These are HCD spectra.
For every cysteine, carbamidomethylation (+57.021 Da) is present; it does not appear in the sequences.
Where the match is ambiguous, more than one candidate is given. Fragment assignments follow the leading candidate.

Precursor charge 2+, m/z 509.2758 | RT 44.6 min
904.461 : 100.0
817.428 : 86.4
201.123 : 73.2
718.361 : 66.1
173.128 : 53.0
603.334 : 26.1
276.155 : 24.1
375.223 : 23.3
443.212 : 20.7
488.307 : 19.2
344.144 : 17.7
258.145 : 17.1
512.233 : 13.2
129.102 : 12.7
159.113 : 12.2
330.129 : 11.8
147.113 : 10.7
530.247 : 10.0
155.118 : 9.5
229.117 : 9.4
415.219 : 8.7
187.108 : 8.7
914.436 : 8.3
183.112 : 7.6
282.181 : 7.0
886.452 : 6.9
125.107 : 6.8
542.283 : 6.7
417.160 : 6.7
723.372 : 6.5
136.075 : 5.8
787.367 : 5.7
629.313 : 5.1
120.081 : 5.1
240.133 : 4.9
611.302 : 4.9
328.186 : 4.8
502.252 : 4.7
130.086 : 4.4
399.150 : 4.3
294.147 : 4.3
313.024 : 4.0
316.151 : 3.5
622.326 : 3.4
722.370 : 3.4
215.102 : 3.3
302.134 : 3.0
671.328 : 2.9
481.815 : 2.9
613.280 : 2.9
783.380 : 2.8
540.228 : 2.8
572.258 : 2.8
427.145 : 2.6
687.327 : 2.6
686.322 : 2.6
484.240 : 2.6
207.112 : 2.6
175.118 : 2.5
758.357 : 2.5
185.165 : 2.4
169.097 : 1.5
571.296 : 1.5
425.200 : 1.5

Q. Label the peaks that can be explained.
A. y1-H2O at 129.102; y1-NH3 at 130.086; y1 at 147.113; int. SV-CO at 159.113; int. SV-H2O at 169.097; a2 at 173.128; b2-H2O at 183.112; int. SV at 187.108; b2 at 201.123; int. VD at 215.102; int. DL at 229.117; y2-H2O at 258.145; y2 at 276.155; b3-H2O at 282.181; int. SVD at 302.134; int. DLV at 328.186; int. VDD at 330.129; int. DDL at 344.144; y3 at 375.223; b4 at 415.219; int. SVDD at 417.160; int. VDDL at 443.212; y4 at 488.307; a5 at 502.252; b5-H2O at 512.233; b5 at 530.247; y5 at 603.334; y6 at 718.361; y7 at 817.428; y8-H2O at 886.452; y8 at 904.461

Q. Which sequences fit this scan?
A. LSVDDLVEK
Confidence: 99%

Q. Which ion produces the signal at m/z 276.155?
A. You are looking at y2 at m/z 276.155, which corresponds to the last 2 residues (EK), charge 1+.